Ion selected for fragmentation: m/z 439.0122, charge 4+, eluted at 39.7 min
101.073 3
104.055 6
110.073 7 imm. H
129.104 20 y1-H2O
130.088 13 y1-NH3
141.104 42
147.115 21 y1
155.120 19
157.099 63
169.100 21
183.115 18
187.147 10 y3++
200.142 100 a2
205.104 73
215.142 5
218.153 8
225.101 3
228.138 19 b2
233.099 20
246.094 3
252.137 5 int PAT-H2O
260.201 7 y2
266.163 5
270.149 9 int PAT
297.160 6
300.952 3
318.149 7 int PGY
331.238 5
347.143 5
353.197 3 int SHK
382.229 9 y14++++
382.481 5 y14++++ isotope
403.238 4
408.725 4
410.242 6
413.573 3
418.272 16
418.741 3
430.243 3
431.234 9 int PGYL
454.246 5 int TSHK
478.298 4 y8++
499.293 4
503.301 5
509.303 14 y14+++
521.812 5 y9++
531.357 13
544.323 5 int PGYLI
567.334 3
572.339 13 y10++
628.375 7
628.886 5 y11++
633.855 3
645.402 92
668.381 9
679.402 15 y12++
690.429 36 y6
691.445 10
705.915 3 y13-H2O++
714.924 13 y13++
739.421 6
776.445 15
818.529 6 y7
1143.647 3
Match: NIPATITSHKPGYLIK
Conf.: confident
Elemental formula: C81H133N21O22 | Theoretical neutral mass: 1751.9934 Da | Precursor mass error: +15.0 ppm | Observed mass: 1752.020 Da

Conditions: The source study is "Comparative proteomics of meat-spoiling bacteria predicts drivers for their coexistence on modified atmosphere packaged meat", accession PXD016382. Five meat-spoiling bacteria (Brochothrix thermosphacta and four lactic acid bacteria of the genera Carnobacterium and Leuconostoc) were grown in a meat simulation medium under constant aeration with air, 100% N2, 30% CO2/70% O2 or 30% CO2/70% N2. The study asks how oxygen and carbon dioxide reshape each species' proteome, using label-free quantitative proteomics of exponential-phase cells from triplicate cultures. Conditions of this sample: material: bacterial cells; medium: meat simulation medium; time: exponential growth phase. Enzyme used for proteolysis: trypsin. The instrument was Q Exactive HF-X, and the fragmentation method was HCD.